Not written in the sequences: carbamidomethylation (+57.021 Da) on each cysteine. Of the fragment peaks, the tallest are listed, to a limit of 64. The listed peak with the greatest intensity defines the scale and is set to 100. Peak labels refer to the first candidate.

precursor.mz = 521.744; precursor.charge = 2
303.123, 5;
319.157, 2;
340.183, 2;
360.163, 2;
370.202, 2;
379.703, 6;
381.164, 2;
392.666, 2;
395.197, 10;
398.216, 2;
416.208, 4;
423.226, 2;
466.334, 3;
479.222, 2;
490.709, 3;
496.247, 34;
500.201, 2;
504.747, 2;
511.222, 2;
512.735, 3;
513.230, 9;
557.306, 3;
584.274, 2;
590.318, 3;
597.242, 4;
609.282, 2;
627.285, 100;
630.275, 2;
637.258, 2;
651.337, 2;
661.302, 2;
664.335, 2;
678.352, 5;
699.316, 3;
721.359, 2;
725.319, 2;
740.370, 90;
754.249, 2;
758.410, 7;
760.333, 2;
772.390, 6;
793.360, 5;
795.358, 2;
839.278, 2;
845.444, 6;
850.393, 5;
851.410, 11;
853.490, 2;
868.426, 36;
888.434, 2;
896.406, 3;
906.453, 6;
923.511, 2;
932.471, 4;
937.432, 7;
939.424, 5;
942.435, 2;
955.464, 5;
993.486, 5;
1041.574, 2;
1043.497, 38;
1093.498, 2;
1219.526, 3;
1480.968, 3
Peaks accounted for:
395.197 y3
496.247 y4
627.285 y5
740.370 y6
868.426 y7
955.464 y8
303.123 b3
416.208 b4
479.222 y4-NH3
609.282 y5-H2O
851.410 y7-NH3
513.230 parent-NH3^2
Proposed sequence: SSQIMTGYR, probability 99%
Modifications: none; Formula: C43H71N13O15S; Explained intensity: 61%; Bonds covered: 6 of 8; Protein: t-SNARE coiled-coil homology domain-containing protein (PDIGIT_LOCUS8961, A0A9W4UG63); Location: 106-114; Order taken from the database: G7-R9

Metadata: organism=Periconia digitata. Experimental condition: strain: Y3 (CNCM I-4278); material: mycelium. The digest was prepared with trypsin. Note that the instrument was timsTOF Pro.